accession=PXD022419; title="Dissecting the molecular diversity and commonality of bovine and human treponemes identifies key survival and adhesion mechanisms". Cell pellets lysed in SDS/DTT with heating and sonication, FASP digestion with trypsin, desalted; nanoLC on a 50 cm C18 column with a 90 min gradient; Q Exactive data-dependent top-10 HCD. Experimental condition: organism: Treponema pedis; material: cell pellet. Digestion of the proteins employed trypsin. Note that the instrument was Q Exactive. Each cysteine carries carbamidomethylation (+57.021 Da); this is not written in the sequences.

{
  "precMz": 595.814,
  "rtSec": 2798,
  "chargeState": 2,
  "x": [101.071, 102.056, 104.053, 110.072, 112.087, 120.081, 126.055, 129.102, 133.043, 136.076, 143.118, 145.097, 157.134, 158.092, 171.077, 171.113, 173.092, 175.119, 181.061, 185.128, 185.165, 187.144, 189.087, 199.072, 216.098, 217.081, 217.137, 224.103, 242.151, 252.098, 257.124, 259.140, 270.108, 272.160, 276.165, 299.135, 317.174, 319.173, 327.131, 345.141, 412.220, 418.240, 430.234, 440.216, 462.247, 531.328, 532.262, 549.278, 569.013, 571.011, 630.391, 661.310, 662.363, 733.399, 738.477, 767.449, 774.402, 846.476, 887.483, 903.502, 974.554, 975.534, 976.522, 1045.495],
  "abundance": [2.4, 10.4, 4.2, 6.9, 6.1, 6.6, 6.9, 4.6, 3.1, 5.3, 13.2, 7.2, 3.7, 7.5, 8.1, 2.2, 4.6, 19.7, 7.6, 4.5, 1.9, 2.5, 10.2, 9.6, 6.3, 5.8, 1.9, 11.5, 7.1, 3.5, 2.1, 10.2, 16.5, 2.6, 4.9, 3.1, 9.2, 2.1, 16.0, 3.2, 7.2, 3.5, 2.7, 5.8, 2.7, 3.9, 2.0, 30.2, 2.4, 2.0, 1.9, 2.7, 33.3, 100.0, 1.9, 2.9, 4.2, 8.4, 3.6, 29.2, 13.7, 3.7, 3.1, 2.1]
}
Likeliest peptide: ESAGIALSWTR
Confidence: high
Chemical formula: C52H83N15O17
Bonds covered: 9 of 10
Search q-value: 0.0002
Source protein: Lon protease (lon, S5ZQV9)
Matched peaks: 102.06 is a1+; 112.09 is imm R-NH3; 143.12 is int GI-CO; 157.13 is int IA-CO; 158.09 is y1-NH3+; 171.11 is int GI; 175.12 is y1+; 185.13 is int IA; 189.09 is a2+; 199.07 is b2-H2O+; 216.10 is int SAG; 217.08 is b2+; 242.15 is int AGI; 259.14 is y2-NH3+; 270.11 is b3-H2O+; 272.16 is int ALS; 276.17 is y2+; 327.13 is b4-H2O+; 345.14 is b4+; 440.22 is b5-H2O+; 462.25 is y3+; 549.28 is y4+; 662.36 is y5+; 733.40 is y6+; 846.48 is y7+; 903.50 is y8+; 974.55 is y9+